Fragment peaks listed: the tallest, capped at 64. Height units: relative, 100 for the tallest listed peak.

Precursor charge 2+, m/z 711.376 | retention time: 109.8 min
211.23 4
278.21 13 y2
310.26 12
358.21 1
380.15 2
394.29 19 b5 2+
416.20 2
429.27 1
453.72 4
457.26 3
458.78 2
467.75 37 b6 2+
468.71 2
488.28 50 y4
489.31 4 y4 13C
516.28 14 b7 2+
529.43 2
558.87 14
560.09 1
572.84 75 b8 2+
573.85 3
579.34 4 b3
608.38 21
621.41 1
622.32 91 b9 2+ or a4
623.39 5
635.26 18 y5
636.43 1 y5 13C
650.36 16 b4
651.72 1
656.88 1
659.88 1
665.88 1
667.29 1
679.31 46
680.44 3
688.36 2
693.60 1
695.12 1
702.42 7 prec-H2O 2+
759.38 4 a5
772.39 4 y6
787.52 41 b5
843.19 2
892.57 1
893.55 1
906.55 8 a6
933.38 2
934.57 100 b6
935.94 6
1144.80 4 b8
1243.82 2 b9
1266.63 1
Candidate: [+229.1629]-SVYAHFPIVC[+57.0215]
Est. probability: 0.99
Also possible: none close
Mods: a TMT 6/10/11-plex tag on the N-terminus and carbamidomethylation on C10; Elemental formula: C64[13C]4H101N14[15N]O16S; Calculated monoisotopic mass: 1420.7376 Da; Intensity explained: 77%; Species: Paratrimastix pyriformis; Measured neutral mass: 1420.737 Da

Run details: The sample material stems from Paratrimastix pyriformis. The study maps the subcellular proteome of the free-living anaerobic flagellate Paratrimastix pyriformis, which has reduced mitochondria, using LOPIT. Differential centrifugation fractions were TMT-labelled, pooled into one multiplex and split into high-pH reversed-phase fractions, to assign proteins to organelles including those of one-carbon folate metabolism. Sample details: material: cells; tmt channels: differential centrifugation subcellular fractions (LOPIT). The digest was prepared with trypsin. Recorded with CID fragmentation (instrument: Orbitrap Fusion). Low-resolution MS/MS; allow 0.5 m/z on fragment masses.